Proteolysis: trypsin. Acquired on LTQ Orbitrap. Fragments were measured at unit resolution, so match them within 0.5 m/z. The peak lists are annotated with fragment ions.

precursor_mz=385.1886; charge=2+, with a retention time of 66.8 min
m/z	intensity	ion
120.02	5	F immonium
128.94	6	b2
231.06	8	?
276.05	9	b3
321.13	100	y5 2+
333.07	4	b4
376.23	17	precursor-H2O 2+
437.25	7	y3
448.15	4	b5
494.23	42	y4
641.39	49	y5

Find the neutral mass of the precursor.
The value is 768.363 Da, the product of (m/z − 1.00728) and 2.

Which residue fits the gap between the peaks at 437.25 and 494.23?
Gap of 56.98 observed, consistent with residue mass 57.02 for glycine (G).

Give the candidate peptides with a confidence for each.
GAFGDFR (prob. 0.90)

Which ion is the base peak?
m/z 321.13 is due to y5 2+, that is, the last 5 residues (FGDFR), charge 2+.

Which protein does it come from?
Spider silk-constituting element SpiCE-NMa1 (SpiCE-NMa1, A0A8X6WFD3), residues 65 to 71.

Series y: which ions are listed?
y3, y4 and y5.

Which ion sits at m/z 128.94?
The ion observed at m/z 128.94 is b2. It represents the first 2 residues (GA), charge 1+.